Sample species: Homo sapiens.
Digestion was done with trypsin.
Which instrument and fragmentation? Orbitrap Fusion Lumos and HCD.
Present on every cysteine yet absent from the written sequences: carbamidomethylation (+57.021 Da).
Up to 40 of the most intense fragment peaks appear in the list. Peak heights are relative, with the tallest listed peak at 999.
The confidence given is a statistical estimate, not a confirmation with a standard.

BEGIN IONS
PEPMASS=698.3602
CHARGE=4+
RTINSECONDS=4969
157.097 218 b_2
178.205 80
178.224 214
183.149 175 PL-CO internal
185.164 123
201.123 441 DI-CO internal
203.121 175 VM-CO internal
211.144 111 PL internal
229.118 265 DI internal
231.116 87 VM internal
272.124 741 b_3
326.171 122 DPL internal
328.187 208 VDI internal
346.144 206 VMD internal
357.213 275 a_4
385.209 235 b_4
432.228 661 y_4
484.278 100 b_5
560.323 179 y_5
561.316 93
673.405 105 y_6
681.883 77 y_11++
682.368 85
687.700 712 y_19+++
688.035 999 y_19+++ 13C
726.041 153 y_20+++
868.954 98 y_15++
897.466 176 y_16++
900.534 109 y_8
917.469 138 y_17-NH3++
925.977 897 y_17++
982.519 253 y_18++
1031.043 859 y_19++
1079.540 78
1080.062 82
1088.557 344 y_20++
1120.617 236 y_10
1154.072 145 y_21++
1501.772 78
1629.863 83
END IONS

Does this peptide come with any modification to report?
Yes: a diglycine remnant of ubiquitin on K16.

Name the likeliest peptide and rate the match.
- GVDIVMDPLGGSDTAK(gg)GYNLLKPMGK (99%)

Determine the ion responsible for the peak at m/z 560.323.
The peak at m/z 560.323 comes from y_5, that is, the last 5 residues (KPMGK), charge 1+.

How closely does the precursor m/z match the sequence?
Error in ppm: +0.9 (calculated m/z 698.3596).

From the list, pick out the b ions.
b2, b3, b4 and b5.

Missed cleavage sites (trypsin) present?
No missed cleavages.